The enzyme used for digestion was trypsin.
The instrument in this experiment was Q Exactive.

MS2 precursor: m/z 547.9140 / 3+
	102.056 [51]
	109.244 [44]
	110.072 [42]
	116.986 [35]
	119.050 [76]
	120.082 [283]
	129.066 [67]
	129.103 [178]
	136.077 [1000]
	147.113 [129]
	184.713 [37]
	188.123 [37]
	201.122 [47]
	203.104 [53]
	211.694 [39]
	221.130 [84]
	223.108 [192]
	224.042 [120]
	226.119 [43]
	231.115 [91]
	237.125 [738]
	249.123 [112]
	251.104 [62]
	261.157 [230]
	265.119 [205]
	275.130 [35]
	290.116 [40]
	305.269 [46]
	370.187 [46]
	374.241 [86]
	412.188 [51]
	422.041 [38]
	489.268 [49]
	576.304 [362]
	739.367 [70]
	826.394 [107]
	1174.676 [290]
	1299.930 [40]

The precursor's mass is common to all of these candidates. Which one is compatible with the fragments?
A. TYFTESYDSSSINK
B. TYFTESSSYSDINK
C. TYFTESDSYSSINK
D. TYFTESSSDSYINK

Final answer: B, TYFTESSSYSDINK.

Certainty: near certain
Fragment assignments: y1 = 147.11, y2 = 261.16, y3 = 374.24, y4 = 489.27, y5 = 576.30, y6 = 739.37, y6++ = 370.19, y7 = 826.39, b2 = 265.12, b3 = 412.19, y1-H2O = 129.10, a2 = 237.13, int FT-CO = 221.13, int SY-CO = 223.11, int FT-H2O = 231.12, int FT = 249.12, int SY = 251.10, Imm-E = 102.06, Imm-F = 120.08, Imm-Y = 136.08